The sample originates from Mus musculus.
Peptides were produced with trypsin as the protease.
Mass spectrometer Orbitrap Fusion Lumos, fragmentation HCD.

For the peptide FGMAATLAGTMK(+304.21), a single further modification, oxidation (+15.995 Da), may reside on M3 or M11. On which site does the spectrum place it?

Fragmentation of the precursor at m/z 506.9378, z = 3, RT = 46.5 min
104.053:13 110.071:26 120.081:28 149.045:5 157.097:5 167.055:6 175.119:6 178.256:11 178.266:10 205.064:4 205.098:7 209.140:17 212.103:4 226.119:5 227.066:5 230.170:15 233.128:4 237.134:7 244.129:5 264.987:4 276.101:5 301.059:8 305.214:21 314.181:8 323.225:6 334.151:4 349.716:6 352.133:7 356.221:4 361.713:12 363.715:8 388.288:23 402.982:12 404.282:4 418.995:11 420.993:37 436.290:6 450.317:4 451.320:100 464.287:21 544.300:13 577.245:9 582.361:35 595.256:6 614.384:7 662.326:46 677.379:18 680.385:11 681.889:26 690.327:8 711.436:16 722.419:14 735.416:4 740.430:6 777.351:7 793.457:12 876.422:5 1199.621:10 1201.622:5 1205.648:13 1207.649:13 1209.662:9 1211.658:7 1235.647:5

M3 bears the modification, and the peptide is FGM(+15.99)AATLAGTMK(+304.21). Ion(s) b3 at 352.133, y2 at 582.361 and y4 at 740.430: match for M3, no match for M11.

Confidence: confident, 99%
Labelled peaks: 451.320 -> y1 | 582.361 -> y2 | 740.430 -> y4 | 205.098 -> b2 | 352.133 -> b3 | 595.256 -> b6 | 722.419 -> y4-18 | 361.713 -> y4-18^2+ | 793.457 -> y5-18 | 577.245 -> b6-18 | 690.327 -> b7-18 | 226.119 -> internal AAT-18 | 244.129 -> internal AAT | 276.101 -> internal GM(+15.99)A | 104.053 -> imm. M | 120.081 -> imm. F | 305.214 -> whole tag